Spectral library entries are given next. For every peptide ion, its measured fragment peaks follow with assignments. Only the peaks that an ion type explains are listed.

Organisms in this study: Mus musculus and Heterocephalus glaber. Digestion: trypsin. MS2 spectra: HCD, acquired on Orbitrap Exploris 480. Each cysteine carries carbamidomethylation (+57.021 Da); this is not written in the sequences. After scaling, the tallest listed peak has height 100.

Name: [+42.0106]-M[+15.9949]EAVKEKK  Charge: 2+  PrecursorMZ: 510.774
<peaks>
129.103 (48) (y1-H2O)
130.087 (37) (y1-NH3)
147.113 (51) (y1)
190.053 (83) (b1)
275.209 (25) (y2)
326.138 (19) (b3-CH4SO)
386.238 (26) (y3-H2O)
390.134 (36) (b3)
404.250 (20) (y3)
478.775 (100) (p-CH4SO(2+))
702.444 (38) (y6)
746.347 (18) (b6)
831.502 (50) (y7)
</peaks>
Confidence in the match: very high, 99%

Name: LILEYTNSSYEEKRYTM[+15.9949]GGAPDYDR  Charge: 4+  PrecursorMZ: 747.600
<peaks>
136.075 (20) (immonium Y)
175.119 (24) (y1)
199.181 (100) (a2)
215.140 (26) (int(LE-CO))
227.176 (52) (b2)
243.135 (33) (int(LE))
265.119 (14) (int(YT))
453.211 (27) (y3)
665.290 (11) (y5)
752.338 (10) (y19(3+))
786.016 (24) (y20(3+))
837.882 (10) (y14(2+))
840.368 (30) (y21(3+))
850.361 (9) (y8)
883.380 (18) (y22(3+))
902.406 (14) (y15(2+))
921.077 (18) (y23(3+))
983.940 (20) (y16(2+))
995.455 (16) (y17-CH4SO(2+))
1027.458 (21) (y17(2+))
1038.969 (9) (y18-CH4SO(2+))
1039.474 (16) (y18-CH4SO(2+) M+1)
1070.963 (26) (y18(2+))
1095.995 (16) (y19-CH4SO(2+))
1127.992 (22) (y19(2+))
1146.510 (16) (y20-CH4SO(2+))
1178.515 (16) (y20(2+))
1179.008 (28) (y20(2+) M+1)
1228.046 (10) (y21-CH4SO(2+))
1260.047 (9) (y21(2+))
1260.544 (15) (y21(2+) M+1)
</peaks>
Confidence in the match: very high, 99%

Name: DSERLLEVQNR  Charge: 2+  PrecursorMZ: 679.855
<peaks>
175.119 (33) (y1)
471.189 (8) (b4-NH3)
514.305 (23) (y8(2+))
516.289 (17) (y4)
622.344 (100) (y10(2+))
645.328 (20) (y5)
670.856 (16) (p-H2O(2+))
671.339 (31) (p-NH3(2+))
758.413 (19) (y6)
843.417 (25) (b7)
871.499 (20) (y7)
942.501 (9) (b8)
1070.534 (9) (b9)
</peaks>
Confidence in the match: very high, 99%

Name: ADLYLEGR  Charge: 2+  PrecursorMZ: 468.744
<peaks>
136.076 (15) (immonium Y)
187.073 (14) (b2)
232.140 (26) (y2)
300.153 (15) (b3)
361.184 (23) (y3)
474.269 (65) (y4)
637.330 (100) (y5)
750.420 (21) (y6)
</peaks>
Confidence in the match: very high, 99%

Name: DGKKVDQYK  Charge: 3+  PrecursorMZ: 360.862
<peaks>
129.102 (100) (y1-H2O)
130.087 (24) (y1-NH3)
136.077 (39) (immonium Y)
147.113 (30) (y1)
186.124 (12) (int(GK))
244.094 (21) (int(DQ))
292.129 (8) (int(QY))
310.178 (21) (y2)
322.175 (9) (b6(2+))
322.520 (56) (y8(3+))
354.858 (13) (p-H2O(3+))
355.186 (16) (p-NH3(3+))
382.203 (19) (y6-NH3(2+))
420.228 (10) (y3-H2O)
421.208 (22) (y3-NH3)
429.251 (13) (b4)
438.237 (16) (y3)
454.763 (15) (y7(2+))
483.278 (35) (y8(2+))
528.316 (10) (b5)
553.261 (25) (y4)
652.336 (26) (y5)
780.430 (26) (y6)
</peaks>
Confidence in the match: very high, 99%